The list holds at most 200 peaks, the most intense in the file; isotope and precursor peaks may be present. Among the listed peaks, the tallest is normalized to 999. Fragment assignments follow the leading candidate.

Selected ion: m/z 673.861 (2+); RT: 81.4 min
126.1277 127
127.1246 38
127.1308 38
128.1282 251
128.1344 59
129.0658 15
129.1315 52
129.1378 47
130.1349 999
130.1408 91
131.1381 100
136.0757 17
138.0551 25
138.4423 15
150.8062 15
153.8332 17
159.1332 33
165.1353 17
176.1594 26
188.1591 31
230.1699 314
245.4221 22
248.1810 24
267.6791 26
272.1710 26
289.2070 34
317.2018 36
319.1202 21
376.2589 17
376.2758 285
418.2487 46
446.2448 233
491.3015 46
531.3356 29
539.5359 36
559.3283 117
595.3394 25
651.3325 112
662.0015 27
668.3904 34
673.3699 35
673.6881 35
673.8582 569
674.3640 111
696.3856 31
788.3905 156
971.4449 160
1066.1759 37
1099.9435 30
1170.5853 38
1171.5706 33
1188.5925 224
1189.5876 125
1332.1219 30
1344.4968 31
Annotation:
126.13: reporter ion
127.12: reporter ion
127.13: reporter ion
128.13: reporter ion
128.13: reporter ion
129.13: reporter ion
129.14: reporter ion
130.13: reporter ion
130.14: reporter ion
131.14: reporter ion
230.17: intact tag
289.21: a1
317.20: b1
376.28: y1
418.25: a2
446.24: b2
491.30: y2
531.34: a3
559.33: b3
651.33: y3
668.39: a4
673.86: prec^2
674.36: prec^2 M+1
696.39: b4
788.39: y4
971.44: b6
Call: [+229.1629]-SELHC[+57.0215]DK[+229.1629] - confident, 99%
Modifications: a TMT 6/10/11-plex tag on the N-terminus, carbamidomethylation on C5 and a TMT 6/10/11-plex tag on K7
Elemental formula: C51[13C]8H97N13[15N]2O18S
Theoretical neutral mass: 1345.7066 Da
Share of listed intensity explained: 80%
Termini: one end was not made by the enzyme

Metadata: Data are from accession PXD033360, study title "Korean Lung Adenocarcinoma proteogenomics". The biological source of the sample is Homo sapiens. Conditions of this sample: material: lung tissue; clinical group: never-smoker lung adenocarcinoma without EGFR or ALK alteration; extract: tryptic peptides, high-pH reversed-phase fraction, global proteome; fraction: 8. Proteolysis: trypsin. Precursors were fragmented using HCD; instrument: Q Exactive.